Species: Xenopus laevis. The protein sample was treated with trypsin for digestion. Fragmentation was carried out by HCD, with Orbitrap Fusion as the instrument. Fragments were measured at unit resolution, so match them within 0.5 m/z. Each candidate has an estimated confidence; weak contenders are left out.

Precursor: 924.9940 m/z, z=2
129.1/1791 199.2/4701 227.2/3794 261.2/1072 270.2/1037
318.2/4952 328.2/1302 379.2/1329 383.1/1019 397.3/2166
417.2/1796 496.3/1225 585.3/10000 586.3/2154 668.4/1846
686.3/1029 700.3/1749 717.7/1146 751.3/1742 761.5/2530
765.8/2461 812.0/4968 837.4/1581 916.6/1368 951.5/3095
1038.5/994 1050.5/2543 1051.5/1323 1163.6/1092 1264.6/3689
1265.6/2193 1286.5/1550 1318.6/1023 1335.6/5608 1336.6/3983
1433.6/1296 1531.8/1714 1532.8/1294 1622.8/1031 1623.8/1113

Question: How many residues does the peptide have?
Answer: It has 18 residues.

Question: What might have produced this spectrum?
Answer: LITSVGDIVNHDPAVGNK
Est. probability: 99%
Not ruled out: none close

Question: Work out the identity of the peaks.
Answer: 129.1 y1-H2O; 199.2 a2; 227.2 b2; 261.2 y2; 318.2 y3; 328.2 b3; 397.3 b4-H2O; 417.2 y4; 496.3 b5-H2O; 585.3 y6; 586.3 y6 13C; 668.4 b7-H2O or y13++; 686.3 b7; 700.3 y7; 761.5 y15++; 812.0 y16++; 837.4 y8; 951.5 y9; 1050.5 y10; 1051.5 y10 13C; 1163.6 y11; 1264.6 b12; 1265.6 b12 13C; 1318.6 y13-NH3; 1335.6 y13; 1336.6 y13 13C; 1531.8 b15; 1532.8 b15 13C; 1622.8 y16; 1623.8 y16 13C